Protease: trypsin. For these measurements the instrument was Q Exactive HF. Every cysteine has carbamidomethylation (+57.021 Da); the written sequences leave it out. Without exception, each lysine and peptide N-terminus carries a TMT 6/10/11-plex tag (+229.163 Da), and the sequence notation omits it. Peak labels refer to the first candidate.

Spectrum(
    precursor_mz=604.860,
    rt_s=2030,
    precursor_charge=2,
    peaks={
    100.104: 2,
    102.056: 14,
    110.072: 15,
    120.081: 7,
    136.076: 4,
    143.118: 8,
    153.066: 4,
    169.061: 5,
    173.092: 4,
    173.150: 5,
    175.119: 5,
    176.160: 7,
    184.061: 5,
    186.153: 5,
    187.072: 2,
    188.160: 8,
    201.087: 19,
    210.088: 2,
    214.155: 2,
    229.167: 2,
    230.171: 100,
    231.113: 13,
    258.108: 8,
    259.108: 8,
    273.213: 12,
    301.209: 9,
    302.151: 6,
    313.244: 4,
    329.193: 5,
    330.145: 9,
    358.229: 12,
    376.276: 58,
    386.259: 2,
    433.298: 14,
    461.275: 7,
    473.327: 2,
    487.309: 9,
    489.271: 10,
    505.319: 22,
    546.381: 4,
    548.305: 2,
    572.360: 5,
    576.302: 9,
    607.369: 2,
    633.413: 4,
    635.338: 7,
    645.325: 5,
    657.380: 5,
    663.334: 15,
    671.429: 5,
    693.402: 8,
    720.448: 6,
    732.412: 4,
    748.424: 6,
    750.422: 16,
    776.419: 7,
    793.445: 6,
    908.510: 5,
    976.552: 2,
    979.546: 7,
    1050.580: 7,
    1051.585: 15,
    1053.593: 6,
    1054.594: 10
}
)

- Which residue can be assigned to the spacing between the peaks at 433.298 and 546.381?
  Subtraction gives 113.083, which matches the residue mass of leucine or isoleucine (L/I) (113.084).

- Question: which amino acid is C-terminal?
  Glycine, G.

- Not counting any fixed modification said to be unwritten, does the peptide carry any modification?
  No, nothing to report.

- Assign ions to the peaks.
  433.30: y2 | 546.38: y3 | 633.41: y4 | 720.45: y5 | 908.51: y7 | 301.21: b1 | 358.23: b2 | 489.27: b3 | 576.30: b4 | 663.33: b5 | 776.42: b6 | 645.33: b5-H2O | 273.21: a1 | 461.28: a3 | 548.31: a4 | 635.34: a5 | 748.42: a6 | 230.17: cleaved tag

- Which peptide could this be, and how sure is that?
  AGMSSLKG
Confidence in the match: confident, 99%

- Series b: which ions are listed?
  b1, b2, b3, b4, b5 and b6.

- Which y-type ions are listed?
  y2, y3, y4, y5 and y7.